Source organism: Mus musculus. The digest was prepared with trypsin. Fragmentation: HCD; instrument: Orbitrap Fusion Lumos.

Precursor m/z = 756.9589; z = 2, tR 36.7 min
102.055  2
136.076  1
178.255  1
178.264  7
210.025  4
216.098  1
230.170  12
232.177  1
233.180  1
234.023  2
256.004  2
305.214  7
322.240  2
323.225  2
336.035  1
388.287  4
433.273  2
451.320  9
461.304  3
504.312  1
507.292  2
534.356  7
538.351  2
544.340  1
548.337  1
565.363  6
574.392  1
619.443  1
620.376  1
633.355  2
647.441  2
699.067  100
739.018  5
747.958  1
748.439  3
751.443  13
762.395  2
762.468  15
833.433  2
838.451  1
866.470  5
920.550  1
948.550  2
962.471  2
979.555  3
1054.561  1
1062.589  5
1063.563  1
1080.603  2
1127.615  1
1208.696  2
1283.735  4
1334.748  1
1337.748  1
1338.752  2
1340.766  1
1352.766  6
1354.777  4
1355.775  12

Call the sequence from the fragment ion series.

The precursor is at m/z 756.9589, its charge is 2+, and its neutral mass is 1511.903 Da.

y ladder as read from the C-terminus, with water plus a proton (19.018) as the base:
y1 451.320: +432.302 = K(+304.21)
y2 565.363: +114.043 = N
y3 751.443: +186.080 = W
y4 866.470: +115.027 = D
y5 979.555: +113.085 = L/I
The gap from the last y ion to the whole peptide (MH+) is 533.36, which corresponds to a gap, perhaps K(+304.21) + T

Starting from a proton (1.007), the b series reads from the N-terminus:
b2 534.356: +533.349 = a gap, perhaps K(+304.21) + T
b3 647.441: +113.085 = L/I
b4 762.468: +115.027 = D
b5 948.550: +186.082 = W
b6 1062.589: +114.039 = N
Taking water and the last b ion from MH+ leaves 432.31 = K(+304.21)

Together the steps give [533.349]LDWNK[TMTpro], with each open stretch written as its mass. I and L are not distinguished.

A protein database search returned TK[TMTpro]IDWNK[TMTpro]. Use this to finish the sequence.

Gap 533.349 -> TK[TMTpro] (533.350)
Peptide mass: 1511.896 Da (calculated).

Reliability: confident
Ions assigned:
762.47: b4
751.44: y3
451.32: y1
305.21: tag ion
534.36: b2
565.36: y2
866.47: y4
1062.59: b6
979.56: y5
748.44: precursor-NH3(2+)
647.44: b3
948.55: b5
920.55: a5
548.34: y2-NH3
619.44: a3